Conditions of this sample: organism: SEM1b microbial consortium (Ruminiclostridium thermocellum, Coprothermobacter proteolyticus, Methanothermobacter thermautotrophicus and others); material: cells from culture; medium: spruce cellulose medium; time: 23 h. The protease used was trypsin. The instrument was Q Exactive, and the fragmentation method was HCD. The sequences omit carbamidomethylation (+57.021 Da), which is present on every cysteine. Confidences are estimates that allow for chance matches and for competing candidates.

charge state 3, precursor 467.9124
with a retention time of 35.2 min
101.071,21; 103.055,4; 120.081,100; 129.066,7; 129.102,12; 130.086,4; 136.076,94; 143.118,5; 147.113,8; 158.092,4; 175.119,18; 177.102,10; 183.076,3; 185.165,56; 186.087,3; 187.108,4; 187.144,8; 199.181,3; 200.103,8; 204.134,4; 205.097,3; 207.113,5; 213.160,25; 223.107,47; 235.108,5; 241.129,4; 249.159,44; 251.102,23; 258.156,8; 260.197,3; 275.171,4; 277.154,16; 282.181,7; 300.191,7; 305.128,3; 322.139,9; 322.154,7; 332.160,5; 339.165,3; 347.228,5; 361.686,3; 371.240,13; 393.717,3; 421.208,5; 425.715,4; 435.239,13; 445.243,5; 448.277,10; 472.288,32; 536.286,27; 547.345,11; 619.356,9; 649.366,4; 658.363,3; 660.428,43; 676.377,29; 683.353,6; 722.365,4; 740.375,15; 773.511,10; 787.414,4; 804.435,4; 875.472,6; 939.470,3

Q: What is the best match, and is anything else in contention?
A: IVSYAQGFTLM(ox)R
Probability correct: 99%

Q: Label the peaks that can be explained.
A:
| m/z | ion |
|---|---|
| 175.119 | y1 |
| 322.154 | y2 |
| 435.239 | y3 |
| 536.286 | y4 |
| 683.353 | y5 |
| 740.375 | y6 |
| 939.470 | y8 |
| 213.160 | b2 |
| 300.191 | b3 |
| 158.092 | y1-NH3 |
| 258.156 | y2-CH4SO |
| 305.128 | y2-NH3 |
| 371.240 | y3-CH4SO |
| 472.288 | y4-CH4SO |
| 619.356 | y5-CH4SO |
| 676.377 | y6-CH4SO |
| 722.365 | y6-H2O |
| 361.686 | y6-H2O(2+) |
| 804.435 | y7-CH4SO |
| 425.715 | y7-H2O(2+) |
| 875.472 | y8-CH4SO |
| 282.181 | b3-H2O |
| 445.243 | b4-H2O |
| 185.165 | a2 |
| 177.102 | int GF-CO |
| 186.087 | int QG |
| 187.108 | int VS |
| 200.103 | int AQ |
| 205.097 | int GF |
| 207.113 | int YA-CO |
| 223.107 | int SY-CO |
| 235.108 | int YA |
| 251.102 | int SY |
| 322.139 | int SYA |
| 421.208 | int VSYA |
| 101.071 | immonium Q |
| 120.081 | immonium F |
| 136.076 | immonium Y |